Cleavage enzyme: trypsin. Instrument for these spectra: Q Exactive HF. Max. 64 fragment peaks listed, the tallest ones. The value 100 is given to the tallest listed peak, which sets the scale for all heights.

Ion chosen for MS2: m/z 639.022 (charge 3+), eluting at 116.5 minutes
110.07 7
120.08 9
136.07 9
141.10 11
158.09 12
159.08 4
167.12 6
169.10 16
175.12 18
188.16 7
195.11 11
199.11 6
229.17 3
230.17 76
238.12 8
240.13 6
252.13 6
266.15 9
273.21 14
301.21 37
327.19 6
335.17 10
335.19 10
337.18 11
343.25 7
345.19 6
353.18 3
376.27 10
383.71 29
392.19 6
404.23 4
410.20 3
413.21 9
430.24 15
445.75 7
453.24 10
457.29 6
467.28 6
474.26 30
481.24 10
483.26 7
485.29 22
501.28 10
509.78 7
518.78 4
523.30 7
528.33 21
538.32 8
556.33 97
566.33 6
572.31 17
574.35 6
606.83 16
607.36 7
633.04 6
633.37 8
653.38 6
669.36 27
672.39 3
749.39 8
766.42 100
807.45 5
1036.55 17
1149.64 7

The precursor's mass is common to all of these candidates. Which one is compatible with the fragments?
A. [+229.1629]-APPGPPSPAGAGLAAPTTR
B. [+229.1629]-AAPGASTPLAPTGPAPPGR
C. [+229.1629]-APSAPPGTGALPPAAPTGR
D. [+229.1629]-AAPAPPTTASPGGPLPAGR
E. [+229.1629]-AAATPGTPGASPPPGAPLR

Answer: C
b and y ion matches: 3 for A, 2 for B, 15 for C, 2 for D and 2 for E.

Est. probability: 99%
Peak annotations: {"y8": 766.42, "b4": 556.33, "whole tag": 230.17, "b1": 301.21, "y8++": 383.71, "y7": 669.36, "b3": 485.29, "a4": 528.33, "y1": 175.12, "b10": 1036.55, "y6": 572.31, "internal AP": 169.10, "y4": 430.24, "a1": 273.21, "y1-NH3": 158.09, "internal PP": 195.11, "internal AP-CO": 141.10, "internal PPAA": 337.18, "y5": 501.28, "internal PPGTGA": 481.24, "y7++": 335.19, "internal APP": 266.15, "y4-NH3": 413.21, "b4-H2O": 538.32, "y8-NH3": 749.39, "y5-H2O": 483.26, "b11": 1149.64, "b3-H2O": 467.28, "internal PP-CO": 167.12, "internal PPG": 252.13, "internal PT": 199.11, "b5": 653.38, "internal PAA": 240.13, "a3": 457.29, "b7": 807.45, "internal SA": 159.08, "internal PSAP": 353.18, "internal PPGTG": 410.20}